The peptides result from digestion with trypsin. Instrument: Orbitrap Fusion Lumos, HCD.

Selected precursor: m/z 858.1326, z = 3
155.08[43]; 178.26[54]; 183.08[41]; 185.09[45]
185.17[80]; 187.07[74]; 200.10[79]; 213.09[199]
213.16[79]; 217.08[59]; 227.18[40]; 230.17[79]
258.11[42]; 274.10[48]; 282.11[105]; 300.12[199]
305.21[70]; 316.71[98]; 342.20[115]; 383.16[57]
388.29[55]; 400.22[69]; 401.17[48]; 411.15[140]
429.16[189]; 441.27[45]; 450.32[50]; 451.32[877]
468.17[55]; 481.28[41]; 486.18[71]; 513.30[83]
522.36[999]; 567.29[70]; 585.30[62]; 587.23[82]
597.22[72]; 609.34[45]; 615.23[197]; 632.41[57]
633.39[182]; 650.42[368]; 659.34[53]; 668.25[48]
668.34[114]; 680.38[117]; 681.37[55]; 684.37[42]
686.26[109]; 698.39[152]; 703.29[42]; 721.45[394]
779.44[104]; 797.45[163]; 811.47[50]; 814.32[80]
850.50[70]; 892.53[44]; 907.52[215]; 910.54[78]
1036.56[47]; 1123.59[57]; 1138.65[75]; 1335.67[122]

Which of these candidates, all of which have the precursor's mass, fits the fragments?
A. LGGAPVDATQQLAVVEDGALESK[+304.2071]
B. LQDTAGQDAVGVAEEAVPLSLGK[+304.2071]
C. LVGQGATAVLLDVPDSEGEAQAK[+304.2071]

C (LVGQGATAVLLDVPDSEGEAQAK[+304.2071]). A count of matched b and y ions gives 2 for A, 1 for B and 15 for C.

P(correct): 0.99
Assigned peaks: 185.09 (internal PD-CO) | 185.17 (a2) | 187.07 (internal EG) | 200.10 (internal AQ) | 213.09 (internal PD) | 213.16 (b2) | 217.08 (internal SE) | 227.18 (internal LL) | 258.11 (internal GEA) | 274.10 (internal SEG) | 282.11 (internal PDS-H2O) | 300.12 (internal PDS) | 305.21 (cleaved tag) | 342.20 (internal LLD) | 429.16 (internal PDSE) | 441.27 (internal VLLD) | 451.32 (y1) | 486.18 (internal PDSEG) | 522.36 (y2) | 609.34 (b7-H2O) | 615.23 (internal PDSEGE) | 632.41 (y3-H2O) | 633.39 (y3-NH3) | 650.42 (y3) | 659.34 (y10-H2O²⁺) | 668.34 (y10²⁺) | 680.38 (b8-H2O) | 698.39 (b8) | 721.45 (y4) | 779.44 (b9-H2O) | 797.45 (b9) | 850.50 (y5) | 892.53 (b10-H2O) | 907.52 (y6) | 910.54 (b10) | 1036.56 (y7) | 1123.59 (y8) | 1138.65 (b12) | 1335.67 (y10)